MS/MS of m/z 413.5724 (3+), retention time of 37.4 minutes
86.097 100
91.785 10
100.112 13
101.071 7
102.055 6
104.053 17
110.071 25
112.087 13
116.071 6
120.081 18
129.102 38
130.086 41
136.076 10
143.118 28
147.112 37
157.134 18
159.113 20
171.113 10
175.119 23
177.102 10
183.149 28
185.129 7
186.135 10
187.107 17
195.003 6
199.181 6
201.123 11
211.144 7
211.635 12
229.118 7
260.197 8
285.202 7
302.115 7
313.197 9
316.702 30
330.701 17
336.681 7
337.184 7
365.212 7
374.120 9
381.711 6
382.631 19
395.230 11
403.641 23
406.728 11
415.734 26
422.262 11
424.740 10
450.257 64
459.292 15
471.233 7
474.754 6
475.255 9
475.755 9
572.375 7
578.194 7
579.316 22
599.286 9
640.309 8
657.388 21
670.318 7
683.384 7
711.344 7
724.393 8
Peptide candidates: {"[Carbamidomethyl]-RVHPISTMIK": "70%"}
Interpreted peaks:
- 86.097: immonium L/I
- 104.053: immonium M
- 110.071: immonium H
- 112.087: immonium R-17
- 129.102: y1-18
- 130.086: y1-17
- 147.112: y1
- 183.149: PI-28 internal
- 186.135: a1
- 201.123: IS internal
- 211.144: PI internal
- 260.197: y2
- 285.202: a2
- 313.197: b2
- 330.701: b5(2+)
- 365.212: b6-18(2+)
- 395.230: y7(2+)
- 415.734: b7-18(2+)
- 422.262: a3
- 424.740: b7(2+)
- 450.257: b3
- 475.255: y4-17
- 579.316: y5

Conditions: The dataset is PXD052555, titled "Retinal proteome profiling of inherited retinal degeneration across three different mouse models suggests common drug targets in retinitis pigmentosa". Biological source: Mus musculus. Sample details: material: retina; genotype: Pde6b rd10 homozygous; health: retinitis pigmentosa model; time: postnatal day 38; setting: dark rearing to postnatal day 28, then cyclic light rearing for 9 days; sex: female. Digestion protease: trypsin. The fragmentation method was HCD, and the measurements were made on Q Exactive.